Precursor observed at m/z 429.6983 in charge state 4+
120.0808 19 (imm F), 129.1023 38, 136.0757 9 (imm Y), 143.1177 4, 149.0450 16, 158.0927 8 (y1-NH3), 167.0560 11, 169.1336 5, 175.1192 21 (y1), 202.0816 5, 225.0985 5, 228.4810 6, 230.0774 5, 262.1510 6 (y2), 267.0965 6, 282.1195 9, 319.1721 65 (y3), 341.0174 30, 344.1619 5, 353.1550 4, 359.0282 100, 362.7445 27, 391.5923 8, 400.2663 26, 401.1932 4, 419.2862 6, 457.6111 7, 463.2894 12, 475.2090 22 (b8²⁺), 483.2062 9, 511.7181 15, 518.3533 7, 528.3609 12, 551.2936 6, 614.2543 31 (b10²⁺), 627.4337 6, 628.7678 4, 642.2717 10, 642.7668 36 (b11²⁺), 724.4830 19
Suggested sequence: FDDRGRSDYDGIGSR
ID confidence: 0.90
Competing matches: none
Mods: none; Error: -1.1 ppm; Share of listed intensity explained: 34%; Bond coverage: 6 of 14; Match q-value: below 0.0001; Source protein: ATP-dependent RNA helicase DDX3X (DDX3X, O00571); Location: 96-110; Species: Homo sapiens; Precursor neutral mass: 1714.764 Da
Probable co-eluting peptide: NDVTNHVVLPVKPKR, 4+, precursor 429.75. Ions: b2 (230.08) | y3 (400.27) | y4 (528.36) | y5 (627.43) | y6 (724.48)

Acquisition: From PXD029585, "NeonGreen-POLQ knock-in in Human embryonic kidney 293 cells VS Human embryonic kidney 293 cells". The sample material stems from Homo sapiens. The sample: strain: HEK-293T; material: nuclear extract; extract: mNeonGreen-Trap immunoprecipitation. Proteolytic enzyme: trypsin. The mass spectrometer used was Orbitrap Exploris 480, with HCD as the fragmentation method.